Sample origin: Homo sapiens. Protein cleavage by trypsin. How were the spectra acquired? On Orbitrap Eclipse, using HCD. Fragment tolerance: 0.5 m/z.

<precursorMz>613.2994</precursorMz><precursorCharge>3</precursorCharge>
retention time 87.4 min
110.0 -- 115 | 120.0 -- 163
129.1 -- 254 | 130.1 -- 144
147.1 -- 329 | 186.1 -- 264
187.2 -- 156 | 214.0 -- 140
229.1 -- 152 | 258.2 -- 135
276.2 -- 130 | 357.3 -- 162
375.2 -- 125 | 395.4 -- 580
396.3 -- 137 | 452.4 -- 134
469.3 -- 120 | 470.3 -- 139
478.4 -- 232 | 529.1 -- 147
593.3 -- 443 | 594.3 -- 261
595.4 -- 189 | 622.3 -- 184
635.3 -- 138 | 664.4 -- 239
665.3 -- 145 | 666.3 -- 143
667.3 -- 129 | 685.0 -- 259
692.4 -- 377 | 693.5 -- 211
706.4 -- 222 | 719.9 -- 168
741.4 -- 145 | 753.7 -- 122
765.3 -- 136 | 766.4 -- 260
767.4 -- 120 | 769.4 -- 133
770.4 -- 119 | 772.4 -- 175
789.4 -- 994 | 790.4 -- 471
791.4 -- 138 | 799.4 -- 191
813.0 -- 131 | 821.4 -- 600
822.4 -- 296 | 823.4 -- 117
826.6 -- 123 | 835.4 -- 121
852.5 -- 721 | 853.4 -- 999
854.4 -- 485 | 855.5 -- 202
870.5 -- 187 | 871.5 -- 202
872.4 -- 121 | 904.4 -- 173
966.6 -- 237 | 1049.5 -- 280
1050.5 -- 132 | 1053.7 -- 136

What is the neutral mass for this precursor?
The m/z less the proton mass (1.00728), all multiplied by 3, is 1836.876 Da.

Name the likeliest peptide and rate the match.
KFMADIDLDPGC[Carbamidomethyl]TLNK (confidence 99%)

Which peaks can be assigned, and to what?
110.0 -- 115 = unassigned | 120.0 -- 163 = imm(F)
129.1 -- 254 = unassigned | 130.1 -- 144 = unassigned
147.1 -- 329 = y1 | 186.1 -- 264 = unassigned
187.2 -- 156 = unassigned | 214.0 -- 140 = unassigned
229.1 -- 152 = unassigned | 258.2 -- 135 = b2-H2O
276.2 -- 130 = b2 | 357.3 -- 162 = y3-NH3
375.2 -- 125 = unassigned | 395.4 -- 580 = y7++
396.3 -- 137 = unassigned | 452.4 -- 134 = unassigned
469.3 -- 120 = unassigned | 470.3 -- 139 = unassigned
478.4 -- 232 = b4 | 529.1 -- 147 = unassigned
593.3 -- 443 = b5 | 594.3 -- 261 = unassigned
595.4 -- 189 = unassigned | 622.3 -- 184 = unassigned
635.3 -- 138 = y5 | 664.4 -- 239 = unassigned
665.3 -- 145 = unassigned | 666.3 -- 143 = unassigned
667.3 -- 129 = unassigned | 685.0 -- 259 = unassigned
692.4 -- 377 = y6 | 693.5 -- 211 = y6 iso1
706.4 -- 222 = b6 | 719.9 -- 168 = unassigned
741.4 -- 145 = unassigned | 753.7 -- 122 = unassigned
765.3 -- 136 = unassigned | 766.4 -- 260 = unassigned
767.4 -- 120 = unassigned | 769.4 -- 133 = unassigned
770.4 -- 119 = unassigned | 772.4 -- 175 = y7-NH3
789.4 -- 994 = y7 | 790.4 -- 471 = y7 iso1
791.4 -- 138 = unassigned | 799.4 -- 191 = unassigned
813.0 -- 131 = unassigned | 821.4 -- 600 = b7
822.4 -- 296 = b7 iso1 | 823.4 -- 117 = unassigned
826.6 -- 123 = unassigned | 835.4 -- 121 = unassigned
852.5 -- 721 = unassigned | 853.4 -- 999 = unassigned
854.4 -- 485 = unassigned | 855.5 -- 202 = unassigned
870.5 -- 187 = unassigned | 871.5 -- 202 = unassigned
872.4 -- 121 = unassigned | 904.4 -- 173 = y8
966.6 -- 237 = unassigned | 1049.5 -- 280 = b9
1050.5 -- 132 = b9 iso1 | 1053.7 -- 136 = unassigned

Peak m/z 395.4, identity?
m/z 395.4 = y7++; the last 7 residues (PGCTLNK), charge 2+.

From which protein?
Threonine--tRNA ligase 1, cytoplasmic (TARS1, P26639), residues 645 to 660.

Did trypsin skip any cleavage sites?
1; cleavage was missed after K1.